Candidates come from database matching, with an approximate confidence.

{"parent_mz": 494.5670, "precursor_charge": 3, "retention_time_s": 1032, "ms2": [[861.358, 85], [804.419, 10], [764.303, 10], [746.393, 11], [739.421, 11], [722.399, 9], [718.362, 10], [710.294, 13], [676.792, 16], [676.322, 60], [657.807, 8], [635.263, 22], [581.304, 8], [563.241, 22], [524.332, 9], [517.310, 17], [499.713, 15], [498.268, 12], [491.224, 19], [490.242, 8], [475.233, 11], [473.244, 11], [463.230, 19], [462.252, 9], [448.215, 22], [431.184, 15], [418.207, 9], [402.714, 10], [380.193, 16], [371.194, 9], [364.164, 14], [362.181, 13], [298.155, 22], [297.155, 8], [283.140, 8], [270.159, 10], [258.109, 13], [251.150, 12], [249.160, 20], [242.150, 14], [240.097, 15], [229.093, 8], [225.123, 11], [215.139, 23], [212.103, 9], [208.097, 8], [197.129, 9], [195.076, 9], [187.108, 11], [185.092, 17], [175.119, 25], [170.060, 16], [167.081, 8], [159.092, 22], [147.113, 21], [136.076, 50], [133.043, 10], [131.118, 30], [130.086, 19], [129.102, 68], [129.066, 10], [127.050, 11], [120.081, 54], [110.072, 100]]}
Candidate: LQEIHPEC[Carbamidomethyl]GPC[Propionamide]K
Confidence: 75%
Also possible: none of these, probability 25%
Labelled peaks: 147.113 is y1; 475.233 is y4; 635.263 is y5; 764.303 is y6; 861.358 is y7; 431.184 is y7^2+; 499.713 is y8^2+; 242.150 is b2; 371.194 is b3; 129.102 is y1-H2O; 130.086 is y1-NH3; 225.123 is b2-NH3; 362.181 is int EIH-H2O; 364.164 is int HPE; 380.193 is int EIH; 110.072 is imm(H); 133.043 is imm(C(cam))

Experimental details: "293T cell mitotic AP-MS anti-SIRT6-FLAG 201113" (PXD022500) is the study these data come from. Sample source (organism): Homo sapiens. Conditions of this sample: strain: HEK293T; material: cells; treatment: paclitaxel (mitotic arrest); time: mitosis; medium: DMEM with 10% fetal bovine serum; extract: anti-FLAG immunoprecipitation, in-gel digest. Proteolysis: trypsin. Recorded with HCD fragmentation (instrument: Q Exactive HF).